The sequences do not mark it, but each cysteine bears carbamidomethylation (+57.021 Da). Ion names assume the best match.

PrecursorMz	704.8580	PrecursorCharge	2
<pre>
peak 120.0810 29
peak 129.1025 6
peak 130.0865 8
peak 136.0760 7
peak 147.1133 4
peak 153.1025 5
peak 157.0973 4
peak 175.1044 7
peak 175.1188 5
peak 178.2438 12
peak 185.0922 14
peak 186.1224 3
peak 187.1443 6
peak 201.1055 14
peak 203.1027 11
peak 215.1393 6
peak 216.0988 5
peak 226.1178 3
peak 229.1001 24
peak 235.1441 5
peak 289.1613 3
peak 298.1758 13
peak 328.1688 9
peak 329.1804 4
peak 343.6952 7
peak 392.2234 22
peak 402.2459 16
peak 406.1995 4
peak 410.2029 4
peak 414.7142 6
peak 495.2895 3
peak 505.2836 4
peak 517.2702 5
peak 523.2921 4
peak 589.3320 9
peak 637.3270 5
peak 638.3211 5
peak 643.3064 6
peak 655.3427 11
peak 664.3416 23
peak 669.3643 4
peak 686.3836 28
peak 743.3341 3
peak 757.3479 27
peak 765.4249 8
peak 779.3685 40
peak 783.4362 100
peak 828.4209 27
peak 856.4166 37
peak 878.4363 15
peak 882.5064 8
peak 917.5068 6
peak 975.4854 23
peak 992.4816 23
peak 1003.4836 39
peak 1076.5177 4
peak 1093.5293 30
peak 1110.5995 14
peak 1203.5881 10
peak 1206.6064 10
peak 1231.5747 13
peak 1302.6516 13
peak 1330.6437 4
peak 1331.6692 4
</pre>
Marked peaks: 175.1188 is y1 +R, 289.1613 is y2 +N, 402.2459 is y3 +L, 517.2702 is y4 +D, 664.3416 is y5 +F, 779.3685 is y6 +D, 878.4363 is y7 +V, 992.4816 is y8 +N, 1093.5293 is y9 +T, 1206.6064 is y10 +L, 203.1027 is b2 +TT, 185.0922 is b2-H2O, 298.1758 is b3-H2O, 329.1804 is int LTN, 120.0810 is F immonium
Peptide matches:
#1 TTLTNVDFDLNR: 0.99
Elemental formula: C60H97N17O22; Monoisotopic mass: 1407.6994 Da; Intensity explained: 29%; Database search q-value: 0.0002; Order not shown by the fragments: none

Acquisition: Sampled organism(s): Moorella thermoacetica ATCC 39073. Cleaved with trypsin. Run on Orbitrap Fusion Lumos, fragmented with HCD.